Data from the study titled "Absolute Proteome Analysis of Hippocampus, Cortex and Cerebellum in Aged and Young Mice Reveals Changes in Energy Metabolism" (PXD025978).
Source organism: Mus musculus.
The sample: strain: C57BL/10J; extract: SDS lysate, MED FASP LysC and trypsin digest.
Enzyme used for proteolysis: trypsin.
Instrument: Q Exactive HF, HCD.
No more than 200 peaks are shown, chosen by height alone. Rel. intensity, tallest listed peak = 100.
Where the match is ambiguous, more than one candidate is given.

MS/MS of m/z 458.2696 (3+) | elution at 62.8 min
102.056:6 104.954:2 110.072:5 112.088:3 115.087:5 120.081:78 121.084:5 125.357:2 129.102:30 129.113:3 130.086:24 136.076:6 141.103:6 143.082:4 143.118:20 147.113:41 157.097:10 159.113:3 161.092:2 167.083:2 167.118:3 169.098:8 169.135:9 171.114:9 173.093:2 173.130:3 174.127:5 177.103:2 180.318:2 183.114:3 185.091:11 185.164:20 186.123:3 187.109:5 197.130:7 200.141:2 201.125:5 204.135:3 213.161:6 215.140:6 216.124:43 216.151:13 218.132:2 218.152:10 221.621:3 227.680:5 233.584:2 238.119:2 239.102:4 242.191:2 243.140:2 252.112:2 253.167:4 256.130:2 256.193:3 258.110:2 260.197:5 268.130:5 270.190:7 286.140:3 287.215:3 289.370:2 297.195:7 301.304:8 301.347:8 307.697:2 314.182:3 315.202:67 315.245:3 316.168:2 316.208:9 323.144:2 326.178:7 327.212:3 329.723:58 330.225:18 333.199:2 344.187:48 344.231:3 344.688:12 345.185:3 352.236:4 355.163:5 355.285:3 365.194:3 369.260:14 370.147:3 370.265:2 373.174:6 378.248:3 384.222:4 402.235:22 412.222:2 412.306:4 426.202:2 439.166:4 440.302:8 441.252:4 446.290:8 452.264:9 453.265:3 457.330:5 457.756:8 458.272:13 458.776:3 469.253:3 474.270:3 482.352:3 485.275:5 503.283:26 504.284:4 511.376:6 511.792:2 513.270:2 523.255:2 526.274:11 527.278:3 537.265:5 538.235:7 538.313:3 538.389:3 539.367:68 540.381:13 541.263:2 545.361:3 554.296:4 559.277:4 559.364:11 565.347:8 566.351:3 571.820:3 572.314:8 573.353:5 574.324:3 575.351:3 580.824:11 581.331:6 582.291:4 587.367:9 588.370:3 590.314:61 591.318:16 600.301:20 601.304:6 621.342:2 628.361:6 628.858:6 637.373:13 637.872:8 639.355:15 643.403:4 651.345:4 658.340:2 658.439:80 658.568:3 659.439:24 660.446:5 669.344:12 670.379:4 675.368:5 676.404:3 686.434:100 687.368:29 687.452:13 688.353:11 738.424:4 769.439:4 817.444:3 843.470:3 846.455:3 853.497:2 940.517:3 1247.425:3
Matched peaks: 112.09 (immonium R-NH3), 120.08 (immonium F), 121.08 (immonium F 13C), 129.10 (y(1)-H2O), 129.11 (immonium R), 130.09 (y(1)-NH3), 141.10 (int PA-CO), 143.12 (int IG-CO), 147.11 (y(1)), 157.10 (int PS-CO), 167.08 (int PS-H2O), 169.10 (int PA), 171.11 (int IG), 185.09 (int PS), 185.16 (a(2)), 200.14 (y(2)-H2O), 201.13 (y(2)-NH3), 213.16 (b(2)), 218.15 (y(2)), 238.12 (int SPA-H2O), 243.14 (y(5)-H2O++), 256.13 (int SPA), 268.13 (int PST-H2O), 270.19 (b(5)++), 286.14 (int PST), 315.20 (y(3)), 316.21 (y(3) 13C), 327.21 (int RIG), 344.19 (y(7)++), 344.69 (y(7)++ 13C), 352.24 (b(3)-NH3), 369.26 (b(3)), 370.27 (b(3) 13C), 373.17 (int PSTS), 384.22 (y(4)-H2O), 402.24 (y(4)), 440.30 (int IRIG), 452.26 (precursor-H2O+++), 458.27 (precursor+++), 485.28 (y(5)-H2O), 503.28 (y(5)), 504.28 (y(5) 13C), 539.37 (b(5)), 541.26 (int PSTSPA), 571.82 (y(11)-H2O++), 580.82 (y(11)++), 581.33 (y(11)++ 13C), 590.31 (y(6)), 591.32 (y(6) 13C), 628.36 (y(12)-H2O++), 628.86 (y(12)-H2O++ 13C), 637.37 (y(12)++), 637.87 (y(12)++ 13C), 658.44 (a(6)), 659.44 (a(6) 13C), 660.45 (a(6) 13C2), 686.43 (b(6)), 687.37 (y(7)), 853.50 (b(8)-NH3)
Top hit: VIRIGFPSTSPAK
Probability correct: 0.99
Mods: none; Calculated mass: 1371.7874 Da; Matched intensity: 62%; Bond coverage: 11 of 12; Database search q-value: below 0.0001; Protein match: CAP-Gly domain-containing linker protein 2 (Clip2, Q9Z0H8); Location: 286-298; Taxon: Mus musculus; Measured neutral mass: 1371.787 Da